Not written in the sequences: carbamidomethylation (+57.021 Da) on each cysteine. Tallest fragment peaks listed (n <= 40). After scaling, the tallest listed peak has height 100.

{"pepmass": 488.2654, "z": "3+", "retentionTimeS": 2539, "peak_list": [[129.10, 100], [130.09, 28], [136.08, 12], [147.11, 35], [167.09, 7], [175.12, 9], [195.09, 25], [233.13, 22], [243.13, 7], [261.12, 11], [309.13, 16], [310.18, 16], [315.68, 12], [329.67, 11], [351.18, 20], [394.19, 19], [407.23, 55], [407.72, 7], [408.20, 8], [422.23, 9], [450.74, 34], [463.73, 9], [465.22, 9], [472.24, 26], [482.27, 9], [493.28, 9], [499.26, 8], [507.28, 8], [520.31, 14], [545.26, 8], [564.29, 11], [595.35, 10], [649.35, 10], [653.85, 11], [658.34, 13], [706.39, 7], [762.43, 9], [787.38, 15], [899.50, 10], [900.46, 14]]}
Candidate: (+43.01)-IGHNVHLELPYK
Confidence in the match: 99%
Error: +1.0 ppm | Taxon: Homo sapiens | Measured neutral mass: 1461.774 Da | Order taken from the database: G2-H3
Annotated peaks: 129.10 is a1, 407.23 is y3, 147.11 is y1, 130.09 is y1-NH3, 472.24 is b8++, 195.09 is internal GH, 233.13 is internal PY-CO, 351.18 is b3, 309.13 is internal GHN, 310.18 is y2, 520.31 is y4, 136.08 is Y immonium, 261.12 is internal PY, 564.29 is b5, 653.85 is y11++, 899.50 is y7, 649.35 is y5, 493.28 is internal HLEL, 463.73 is b8-NH3++, 762.43 is y6, 465.22 is b4, 408.20 is internal GHNV, 243.13 is internal LE, 167.09 is internal GH-CO, 407.72 is b7++

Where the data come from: Sample from Homo sapiens. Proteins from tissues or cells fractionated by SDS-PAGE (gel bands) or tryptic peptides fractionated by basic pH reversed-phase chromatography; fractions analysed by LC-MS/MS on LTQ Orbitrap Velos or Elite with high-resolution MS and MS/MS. Conditions of this sample: clinical group: histologically normal; time: fetal; material: heart; extract: basic reversed-phase peptide fractionation; method: basic reversed-phase fractionation, LTQ Orbitrap Elite; fraction: 12. Enzyme: trypsin. Fragmentation technique: HCD.